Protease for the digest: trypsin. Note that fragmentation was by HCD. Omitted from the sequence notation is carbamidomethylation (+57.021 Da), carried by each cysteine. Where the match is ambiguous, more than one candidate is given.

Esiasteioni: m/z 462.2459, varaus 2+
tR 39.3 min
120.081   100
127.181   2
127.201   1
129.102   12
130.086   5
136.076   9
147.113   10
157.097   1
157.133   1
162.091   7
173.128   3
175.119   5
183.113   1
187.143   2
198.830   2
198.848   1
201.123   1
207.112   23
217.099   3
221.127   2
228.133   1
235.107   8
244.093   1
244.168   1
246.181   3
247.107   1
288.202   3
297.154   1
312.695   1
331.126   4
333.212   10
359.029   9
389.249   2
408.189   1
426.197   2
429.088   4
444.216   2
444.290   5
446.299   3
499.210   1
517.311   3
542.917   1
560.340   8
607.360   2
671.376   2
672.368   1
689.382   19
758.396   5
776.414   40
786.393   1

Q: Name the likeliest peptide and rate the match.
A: FSENLSVK
Reliability: confident, 99%

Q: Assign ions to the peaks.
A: 120.081 immonium F; 776.414 y7+; 207.112 a2+; 689.382 y6+; 129.102 y1-H2O+; 333.212 y3+; 147.113 y1+; 560.340 y5+; 235.107 b2+; 130.086 y1-NH3+; 758.396 y7-H2O+; 331.126 SEN internal; 246.181 y2+; 446.299 y4+; 173.128 LS-CO internal; 217.099 b2-H2O+; 671.376 y6-H2O+; 183.113 LS-H2O internal; 201.123 LS internal; 244.093 EN internal; 228.133 NL internal

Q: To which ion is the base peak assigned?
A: m/z 120.081 is labelled immonium F, which refers to the immonium ion of phenylalanine.

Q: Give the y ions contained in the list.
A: y1, y2, y3, y4, y5, y6 and y7.

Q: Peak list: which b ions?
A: b2.